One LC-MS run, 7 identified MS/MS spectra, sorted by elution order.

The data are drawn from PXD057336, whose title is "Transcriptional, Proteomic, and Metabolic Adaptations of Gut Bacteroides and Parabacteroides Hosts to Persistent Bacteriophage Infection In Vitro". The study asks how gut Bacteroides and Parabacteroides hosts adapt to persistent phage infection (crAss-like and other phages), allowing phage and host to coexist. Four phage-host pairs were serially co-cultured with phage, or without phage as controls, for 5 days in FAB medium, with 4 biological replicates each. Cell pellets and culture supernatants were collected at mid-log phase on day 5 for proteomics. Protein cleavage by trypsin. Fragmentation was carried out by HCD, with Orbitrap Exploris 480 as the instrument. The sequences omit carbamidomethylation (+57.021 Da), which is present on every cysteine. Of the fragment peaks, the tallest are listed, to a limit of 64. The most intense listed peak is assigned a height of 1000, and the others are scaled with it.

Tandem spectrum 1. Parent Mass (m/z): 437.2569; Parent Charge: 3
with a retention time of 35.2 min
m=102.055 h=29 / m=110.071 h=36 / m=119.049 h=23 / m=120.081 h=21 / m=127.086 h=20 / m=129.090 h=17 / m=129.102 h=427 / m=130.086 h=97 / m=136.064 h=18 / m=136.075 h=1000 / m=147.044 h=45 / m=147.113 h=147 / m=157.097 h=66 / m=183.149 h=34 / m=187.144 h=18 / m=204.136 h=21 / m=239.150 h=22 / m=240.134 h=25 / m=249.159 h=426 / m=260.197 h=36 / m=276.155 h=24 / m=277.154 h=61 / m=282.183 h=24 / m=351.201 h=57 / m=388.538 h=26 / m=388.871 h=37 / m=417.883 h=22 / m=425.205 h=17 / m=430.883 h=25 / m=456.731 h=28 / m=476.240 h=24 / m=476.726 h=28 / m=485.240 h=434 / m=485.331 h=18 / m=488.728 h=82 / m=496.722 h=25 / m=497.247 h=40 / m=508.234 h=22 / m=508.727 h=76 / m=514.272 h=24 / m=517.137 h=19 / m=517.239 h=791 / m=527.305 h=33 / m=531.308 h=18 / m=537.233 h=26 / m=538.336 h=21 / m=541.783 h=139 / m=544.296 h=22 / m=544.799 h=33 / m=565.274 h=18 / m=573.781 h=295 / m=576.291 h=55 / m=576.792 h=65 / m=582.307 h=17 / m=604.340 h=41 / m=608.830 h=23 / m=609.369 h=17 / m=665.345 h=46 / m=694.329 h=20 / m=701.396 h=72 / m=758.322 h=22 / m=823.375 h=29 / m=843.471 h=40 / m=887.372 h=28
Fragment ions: {"y5": 604.340, "y6": 701.396, "y6²⁺": 351.201, "y8": 843.471, "y10²⁺": 527.305, "b5": 538.336, "b6": 609.369, "b2-H2O": 239.150, "b2-NH3": 240.134, "b2-H2O²⁺": 120.081}
Best candidate: KQPLAAPSDVKR
Estimated probability: 0.90
PTMs: none
Calculated monoisotopic mass: 1308.7514 Da
Order not shown by the fragments: K1-Q2, P3-L4, S8-R12

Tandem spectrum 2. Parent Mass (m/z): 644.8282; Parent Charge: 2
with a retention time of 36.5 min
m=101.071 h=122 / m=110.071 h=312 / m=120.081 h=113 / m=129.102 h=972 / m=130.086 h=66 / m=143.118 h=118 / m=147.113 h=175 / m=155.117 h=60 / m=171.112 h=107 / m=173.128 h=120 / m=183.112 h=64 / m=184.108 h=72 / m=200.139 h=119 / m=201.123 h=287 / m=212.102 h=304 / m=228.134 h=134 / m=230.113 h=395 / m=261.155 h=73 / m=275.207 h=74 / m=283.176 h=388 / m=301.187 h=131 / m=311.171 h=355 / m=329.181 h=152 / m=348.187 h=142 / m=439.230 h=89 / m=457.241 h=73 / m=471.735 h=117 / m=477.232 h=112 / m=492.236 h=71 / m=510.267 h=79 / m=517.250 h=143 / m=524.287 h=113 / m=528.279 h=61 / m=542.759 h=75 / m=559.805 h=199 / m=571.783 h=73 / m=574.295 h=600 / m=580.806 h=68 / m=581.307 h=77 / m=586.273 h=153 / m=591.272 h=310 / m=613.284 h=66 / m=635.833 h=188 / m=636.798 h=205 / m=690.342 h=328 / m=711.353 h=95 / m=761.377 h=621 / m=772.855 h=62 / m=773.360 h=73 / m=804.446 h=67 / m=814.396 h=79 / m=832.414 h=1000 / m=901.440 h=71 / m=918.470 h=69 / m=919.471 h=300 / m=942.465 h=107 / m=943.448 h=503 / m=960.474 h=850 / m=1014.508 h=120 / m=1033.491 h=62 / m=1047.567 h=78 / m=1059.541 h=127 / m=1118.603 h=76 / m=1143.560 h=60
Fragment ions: {"y1": 147.113, "y2": 261.155, "y3": 348.187, "y4": 477.232, "y5": 591.272, "y6": 690.342, "y7": 761.377, "y8": 832.414, "y9": 960.474, "y10": 1059.541, "b3": 230.113, "b4": 329.181, "b5": 457.241, "b6": 528.279, "y1-H2O": 129.102, "y1-NH3": 130.086, "y9-H2O": 942.465, "y9-NH3": 943.448, "y9-H2O²⁺": 471.735, "y11-NH3": 1143.560, "b3-H2O": 212.102, "b4-H2O": 311.171, "b5-H2O": 439.230, "b6-H2O": 510.267, "b7-H2O": 581.307, "a2": 101.071, "a4": 301.187, "AV-CO internal": 143.118, "AV internal": 171.112, "TV-CO internal": 173.128, "TV-H2O internal": 183.112, "VQ-CO internal": 200.139, "TV internal": 201.123, "VQ internal": 228.134}
Best candidate: AGTVQAAVNESNK
Estimated probability: 0.99
PTMs: none
Calculated monoisotopic mass: 1287.6419 Da
Order not shown by the fragments: A1-T3

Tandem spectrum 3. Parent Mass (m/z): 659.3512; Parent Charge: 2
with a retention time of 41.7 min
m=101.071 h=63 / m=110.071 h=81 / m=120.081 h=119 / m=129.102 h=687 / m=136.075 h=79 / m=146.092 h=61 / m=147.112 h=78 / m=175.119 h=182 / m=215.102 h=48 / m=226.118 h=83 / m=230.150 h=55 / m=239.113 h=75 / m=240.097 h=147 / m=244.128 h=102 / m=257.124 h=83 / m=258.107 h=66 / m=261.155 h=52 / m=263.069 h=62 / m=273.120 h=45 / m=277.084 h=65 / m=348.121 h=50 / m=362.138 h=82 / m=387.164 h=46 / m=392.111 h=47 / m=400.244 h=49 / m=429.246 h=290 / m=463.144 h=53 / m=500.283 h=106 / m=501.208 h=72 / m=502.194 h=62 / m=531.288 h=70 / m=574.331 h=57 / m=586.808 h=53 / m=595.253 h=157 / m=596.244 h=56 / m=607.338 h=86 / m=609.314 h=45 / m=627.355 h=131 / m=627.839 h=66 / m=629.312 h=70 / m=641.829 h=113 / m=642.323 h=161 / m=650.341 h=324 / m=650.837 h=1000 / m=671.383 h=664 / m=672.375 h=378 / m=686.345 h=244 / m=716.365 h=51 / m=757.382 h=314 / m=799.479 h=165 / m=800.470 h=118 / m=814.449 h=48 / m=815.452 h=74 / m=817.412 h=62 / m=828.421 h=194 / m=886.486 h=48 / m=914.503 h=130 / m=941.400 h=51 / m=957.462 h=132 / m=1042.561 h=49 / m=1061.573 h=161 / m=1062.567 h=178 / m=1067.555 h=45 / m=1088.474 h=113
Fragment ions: {"y1": 175.119, "y5": 574.331, "y6": 671.383, "y7": 799.479, "y7²⁺": 400.244, "y8": 914.503, "y9": 1061.573, "y9²⁺": 531.288, "b2": 257.124, "y10-NH3²⁺": 586.808, "b2-H2O": 239.113, "b2-NH3": 240.097, "b3-NH3": 387.164, "b4-H2O": 501.208, "b4-NH3": 502.194, "a1": 101.071, "precursor-H2O²⁺": 650.341, "precursor-NH3²⁺": 650.837, "DK internal": 244.128, "imm F": 120.081, "y9 M+1": 1062.567}
Best candidate: QQFDKPSVVNR
Estimated probability: 0.99
PTMs: none
Calculated monoisotopic mass: 1316.6837 Da
From protein: Small ribosomal subunit protein bS21 (rpsU, A0A3E4L322)
Order not shown by the fragments: S7-N10
Likely interfering peptide: VDM[Oxidation]EAAGEAPANK, charge 2, m/z 659.80; its peaks: y1 147.112, b2 215.102, y2 261.155, b3 362.138, y4 429.246, y5 500.283, y7 686.345, y8 757.382, y9 828.421, y10 957.462

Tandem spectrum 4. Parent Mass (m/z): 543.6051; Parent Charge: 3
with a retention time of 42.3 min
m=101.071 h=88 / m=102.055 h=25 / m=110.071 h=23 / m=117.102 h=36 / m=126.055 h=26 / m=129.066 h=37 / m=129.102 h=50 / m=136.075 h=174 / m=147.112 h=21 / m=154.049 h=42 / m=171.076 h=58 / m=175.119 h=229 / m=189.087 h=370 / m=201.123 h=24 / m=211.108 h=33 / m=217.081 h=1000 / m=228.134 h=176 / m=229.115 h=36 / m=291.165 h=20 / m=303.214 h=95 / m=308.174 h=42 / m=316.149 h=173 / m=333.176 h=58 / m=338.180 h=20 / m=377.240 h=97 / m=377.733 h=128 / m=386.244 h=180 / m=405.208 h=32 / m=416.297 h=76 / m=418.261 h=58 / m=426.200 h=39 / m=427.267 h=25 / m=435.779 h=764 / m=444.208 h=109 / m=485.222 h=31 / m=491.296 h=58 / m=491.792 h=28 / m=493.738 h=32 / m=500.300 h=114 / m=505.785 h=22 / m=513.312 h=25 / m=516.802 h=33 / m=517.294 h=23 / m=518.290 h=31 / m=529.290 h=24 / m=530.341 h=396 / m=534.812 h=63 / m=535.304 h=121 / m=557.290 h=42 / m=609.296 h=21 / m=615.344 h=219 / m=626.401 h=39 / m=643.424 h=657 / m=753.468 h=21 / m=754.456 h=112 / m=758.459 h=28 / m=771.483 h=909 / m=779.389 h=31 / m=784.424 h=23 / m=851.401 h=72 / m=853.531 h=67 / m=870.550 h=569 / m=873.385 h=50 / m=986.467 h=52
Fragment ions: {"y1": 147.112, "y3": 291.165, "y4": 405.208, "y5": 518.290, "y6": 615.344, "y6²⁺": 308.174, "y14²⁺": 779.389, "b2": 129.066, "b6": 609.296, "b8": 851.401, "b8²⁺": 426.200, "y1-H2O": 129.102, "a2": 101.071, "imm E": 102.055, "imm H": 110.071, "imm Y": 136.075}
Best candidate: AGELHTQNYPLNSGK
Estimated probability: 0.90
PTMs: none
Calculated monoisotopic mass: 1627.7954 Da
Order not shown by the fragments: E3-T6, Q7-N8, S13-G14
Likely interfering peptide: SEVQLNIKR, charge 2, m/z 543.81; its peaks: y1 175.119, b2 217.081, y2 303.214, b3 316.149, y3 416.297, b4 444.208, y4 530.341, b5 557.290, y5 643.424, y6 771.483, y7 870.550

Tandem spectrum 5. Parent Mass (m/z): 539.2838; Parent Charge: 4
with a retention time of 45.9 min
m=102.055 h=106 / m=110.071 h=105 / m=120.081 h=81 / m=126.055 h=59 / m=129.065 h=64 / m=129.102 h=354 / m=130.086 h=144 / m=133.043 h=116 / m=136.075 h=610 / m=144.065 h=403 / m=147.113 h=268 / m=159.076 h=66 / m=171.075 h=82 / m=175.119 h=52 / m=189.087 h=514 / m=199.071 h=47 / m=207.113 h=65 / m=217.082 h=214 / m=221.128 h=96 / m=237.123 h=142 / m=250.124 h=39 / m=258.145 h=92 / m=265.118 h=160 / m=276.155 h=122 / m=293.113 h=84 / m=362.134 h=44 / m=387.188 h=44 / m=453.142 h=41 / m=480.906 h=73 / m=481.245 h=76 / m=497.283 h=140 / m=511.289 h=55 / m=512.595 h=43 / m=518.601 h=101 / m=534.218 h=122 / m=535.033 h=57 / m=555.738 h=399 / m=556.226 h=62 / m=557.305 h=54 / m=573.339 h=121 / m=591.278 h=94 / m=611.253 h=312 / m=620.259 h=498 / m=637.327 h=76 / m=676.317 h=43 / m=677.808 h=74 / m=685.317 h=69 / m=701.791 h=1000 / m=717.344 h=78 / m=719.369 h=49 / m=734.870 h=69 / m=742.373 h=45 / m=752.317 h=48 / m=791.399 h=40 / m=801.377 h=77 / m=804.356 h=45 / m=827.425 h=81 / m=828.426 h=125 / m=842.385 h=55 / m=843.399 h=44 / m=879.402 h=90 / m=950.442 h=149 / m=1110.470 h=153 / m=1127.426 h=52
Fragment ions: {"y1": 147.113, "y5": 573.339, "b5": 557.305, "b7": 801.377, "b12²⁺": 685.317, "b14²⁺": 791.399, "y1-H2O": 129.102, "y1-NH3": 130.086, "b12-H2O²⁺": 676.317, "precursor-NH3⁴⁺": 535.033, "imm E": 102.055, "imm H": 110.071}
Best candidate: RIEGTEDSHTKDVLNQAIK
Estimated probability: 0.90
PTMs: none
Calculated monoisotopic mass: 2153.1077 Da
Order not shown by the fragments: R1-T5, E6-D7, S8-D12, V13-L14, N15-I18
Likely interfering peptide: DTYECACKWEEK, charge 3, m/z 540.22; its peaks: b2 217.082, y2 276.155, y4 591.278, y5 719.369, y6 879.402, y7 950.442, y8 1110.470

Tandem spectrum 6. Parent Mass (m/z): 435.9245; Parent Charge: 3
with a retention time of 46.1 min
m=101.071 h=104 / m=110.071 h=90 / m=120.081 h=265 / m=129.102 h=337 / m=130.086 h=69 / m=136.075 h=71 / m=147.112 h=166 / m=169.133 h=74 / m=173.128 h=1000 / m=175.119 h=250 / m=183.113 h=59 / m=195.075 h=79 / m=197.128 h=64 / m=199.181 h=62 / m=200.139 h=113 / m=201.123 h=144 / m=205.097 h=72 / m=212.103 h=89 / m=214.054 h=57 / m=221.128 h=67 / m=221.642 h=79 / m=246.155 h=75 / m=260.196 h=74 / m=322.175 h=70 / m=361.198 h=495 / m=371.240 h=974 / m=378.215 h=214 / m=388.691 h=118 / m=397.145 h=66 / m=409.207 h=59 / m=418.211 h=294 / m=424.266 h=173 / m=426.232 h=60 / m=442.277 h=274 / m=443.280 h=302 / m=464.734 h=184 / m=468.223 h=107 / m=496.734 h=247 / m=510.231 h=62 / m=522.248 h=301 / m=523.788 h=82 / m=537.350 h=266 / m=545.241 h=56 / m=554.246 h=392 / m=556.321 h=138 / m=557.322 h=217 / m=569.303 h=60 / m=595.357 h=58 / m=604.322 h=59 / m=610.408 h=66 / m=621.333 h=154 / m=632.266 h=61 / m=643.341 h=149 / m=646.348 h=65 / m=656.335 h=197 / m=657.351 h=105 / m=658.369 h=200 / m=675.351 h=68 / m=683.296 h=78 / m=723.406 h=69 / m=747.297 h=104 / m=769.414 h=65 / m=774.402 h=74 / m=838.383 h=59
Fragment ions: {"y1": 147.112, "y2": 260.196, "y5": 569.303, "y6": 656.335, "y7": 769.414, "b4": 424.266, "b5": 537.350, "b10²⁺": 523.788, "y1-H2O": 129.102, "y1-NH3": 130.086, "imm H": 110.071}
Best candidate: RPGILISGHDLK
Estimated probability: 0.90
PTMs: none
Calculated monoisotopic mass: 1304.7565 Da
From protein: Hydroxylamine reductase (hcp, A0A6N2UY24)
Order not shown by the fragments: R1-I4, G8-D10

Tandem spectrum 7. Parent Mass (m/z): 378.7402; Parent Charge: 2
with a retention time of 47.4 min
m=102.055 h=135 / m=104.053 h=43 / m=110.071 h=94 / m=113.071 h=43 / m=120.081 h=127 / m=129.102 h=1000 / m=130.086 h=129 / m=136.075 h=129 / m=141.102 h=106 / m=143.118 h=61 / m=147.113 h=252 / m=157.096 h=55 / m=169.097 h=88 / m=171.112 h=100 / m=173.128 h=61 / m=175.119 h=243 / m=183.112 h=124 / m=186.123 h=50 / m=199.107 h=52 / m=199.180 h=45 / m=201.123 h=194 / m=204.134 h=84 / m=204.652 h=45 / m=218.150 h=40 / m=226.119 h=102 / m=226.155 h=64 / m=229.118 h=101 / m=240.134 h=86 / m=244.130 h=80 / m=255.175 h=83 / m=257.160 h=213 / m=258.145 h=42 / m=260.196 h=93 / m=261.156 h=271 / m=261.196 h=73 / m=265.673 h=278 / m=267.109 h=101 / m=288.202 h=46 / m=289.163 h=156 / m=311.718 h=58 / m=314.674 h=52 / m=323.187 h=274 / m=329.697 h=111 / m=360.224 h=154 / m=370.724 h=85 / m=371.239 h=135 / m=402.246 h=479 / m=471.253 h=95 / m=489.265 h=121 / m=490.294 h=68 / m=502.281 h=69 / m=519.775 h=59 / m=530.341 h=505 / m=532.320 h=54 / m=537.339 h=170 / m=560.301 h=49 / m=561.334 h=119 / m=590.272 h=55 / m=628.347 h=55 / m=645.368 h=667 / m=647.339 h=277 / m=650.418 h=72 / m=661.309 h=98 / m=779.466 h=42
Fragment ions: {"y1": 147.113, "b2": 186.123, "b3": 257.160, "y1-H2O": 129.102, "y1-NH3": 130.086, "y2-H2O": 226.155, "b2-NH3": 169.097, "b3-NH3": 240.134}
Best candidate: KGAAGKPK
Estimated probability: 0.90
PTMs: none
Calculated monoisotopic mass: 755.4654 Da
From protein: SusC/RagA family TonB-linked outer membrane protein (B5E52_01415, A0A1Y4VT84)
Order not shown by the fragments: K1-G2, A4-P7